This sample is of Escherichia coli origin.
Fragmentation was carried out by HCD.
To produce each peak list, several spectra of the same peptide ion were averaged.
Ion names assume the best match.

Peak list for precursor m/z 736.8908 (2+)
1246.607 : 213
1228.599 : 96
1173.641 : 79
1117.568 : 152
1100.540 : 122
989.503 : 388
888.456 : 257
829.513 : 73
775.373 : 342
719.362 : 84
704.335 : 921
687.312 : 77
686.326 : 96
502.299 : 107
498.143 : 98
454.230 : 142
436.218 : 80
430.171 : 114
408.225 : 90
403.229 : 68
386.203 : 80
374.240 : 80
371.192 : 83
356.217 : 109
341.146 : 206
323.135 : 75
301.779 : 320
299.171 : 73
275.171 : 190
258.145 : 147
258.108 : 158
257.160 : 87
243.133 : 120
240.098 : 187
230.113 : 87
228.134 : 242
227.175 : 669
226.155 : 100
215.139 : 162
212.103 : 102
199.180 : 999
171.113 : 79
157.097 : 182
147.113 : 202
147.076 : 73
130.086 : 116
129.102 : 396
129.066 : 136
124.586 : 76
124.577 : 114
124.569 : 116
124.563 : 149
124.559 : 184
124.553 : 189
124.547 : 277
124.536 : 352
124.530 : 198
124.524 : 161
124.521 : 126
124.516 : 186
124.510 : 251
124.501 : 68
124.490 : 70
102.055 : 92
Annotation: 147.113 -> y1+ +K; 275.171 -> y2+ +Q; 403.229 -> y3+ +Q; 704.335 -> y5+ +W[Carboxy]A; 775.373 -> y6+ +A; 888.456 -> y7+ +L; 989.503 -> y8+ +T; 1117.568 -> y9+ +Q; 1246.607 -> y10+ +E; 227.175 -> b2+ +LL; 356.217 -> b3+ +E; 129.102 -> y1-H2O+; 130.086 -> y1-NH3+; 257.160 -> y2-H2O+; 258.145 -> y2-NH3+; 386.203 -> y3-NH3+; 687.312 -> y5-NH3+; 436.218 -> y7-NH3++; 1100.540 -> y9-NH3+; 1228.599 -> y10-H2O+; 199.180 -> a2+; 212.103 -> int. QT-H2O; 215.139 -> int. TL; 230.113 -> int. QT; 240.098 -> int. EQ-H2O; 243.133 -> int. LE; 258.108 -> int. EQ; 371.192 -> int. LEQ; 430.171 -> int. W[Carboxy]AQ; 102.055 -> imm E
Ranking:
#1 LLEQTLAW[Carboxy]AQQK | confident
Chemical formula: C66H105N17O21
Calculated mass: 1471.7671 Da
Backbone bonds with an ion: 9 of 11
Source protein: Bifunctional protein TrpGD (trpGD, P00904)
Protein positions: 182-193